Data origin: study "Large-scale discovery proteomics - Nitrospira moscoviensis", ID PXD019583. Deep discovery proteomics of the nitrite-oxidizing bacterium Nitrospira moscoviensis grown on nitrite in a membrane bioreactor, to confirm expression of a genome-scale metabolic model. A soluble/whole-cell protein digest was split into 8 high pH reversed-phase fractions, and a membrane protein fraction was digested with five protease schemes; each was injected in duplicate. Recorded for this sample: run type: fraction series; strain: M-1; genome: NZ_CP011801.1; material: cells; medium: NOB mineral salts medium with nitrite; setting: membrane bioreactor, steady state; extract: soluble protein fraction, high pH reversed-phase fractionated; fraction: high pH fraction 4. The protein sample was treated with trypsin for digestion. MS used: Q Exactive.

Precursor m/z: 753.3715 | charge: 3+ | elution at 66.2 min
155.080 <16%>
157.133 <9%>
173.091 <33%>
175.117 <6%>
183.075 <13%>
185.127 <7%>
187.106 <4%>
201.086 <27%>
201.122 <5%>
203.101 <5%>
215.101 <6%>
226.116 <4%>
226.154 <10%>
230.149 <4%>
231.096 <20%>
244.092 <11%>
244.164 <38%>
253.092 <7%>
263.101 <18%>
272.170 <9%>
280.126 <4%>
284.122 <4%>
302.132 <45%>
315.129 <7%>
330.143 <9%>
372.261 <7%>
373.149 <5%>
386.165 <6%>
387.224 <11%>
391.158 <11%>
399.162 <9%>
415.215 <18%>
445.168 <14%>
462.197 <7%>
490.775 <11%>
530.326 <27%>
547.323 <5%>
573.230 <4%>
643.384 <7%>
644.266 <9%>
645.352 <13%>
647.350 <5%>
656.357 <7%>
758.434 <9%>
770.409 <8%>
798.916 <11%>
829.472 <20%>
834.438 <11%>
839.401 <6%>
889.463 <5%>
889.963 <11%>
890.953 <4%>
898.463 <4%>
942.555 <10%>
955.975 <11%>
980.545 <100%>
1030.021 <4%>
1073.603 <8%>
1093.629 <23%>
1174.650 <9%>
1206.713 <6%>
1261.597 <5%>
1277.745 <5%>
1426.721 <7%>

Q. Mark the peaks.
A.
244.164 → y2 +PK
372.261 → y3 +K
530.326 → y5 +GT
645.352 → y6 +D
758.434 → y7 +L
829.472 → y8 +A
942.555 → y9 +I
1073.603 → y10 +M
1174.650 → y11 +T
656.357 → y12^2 +H
1426.721 → y13 +D
798.916 → y15^2 +AV
834.438 → y16^2 +A
898.463 → y17^2 +Q
955.975 → y18^2 +D
201.086 → b2 +EA
226.154 → y2-H2O
647.350 → y12-H2O^2
889.463 → y17-H2O^2
889.963 → y17-NH3^2
183.075 → b2-H2O
330.143 → b3-H2O
445.168 → b4-H2O
573.230 → b5-H2O
644.266 → b6-H2O
173.091 → a2
157.133 → internal-IA-CO
185.127 → internal-IA
187.106 → internal-VD-CO
215.101 → internal-VD
230.149 → internal-TK
244.092 → internal-DQ
253.092 → internal-DH
263.101 → internal-FD
315.129 → internal-DQA
386.165 → internal-DQAA
391.158 → internal-FDQ
462.197 → internal-AFDQ

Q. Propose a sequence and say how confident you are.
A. {"EAFDQAAVDHTMIALDGTKPK": "99%"}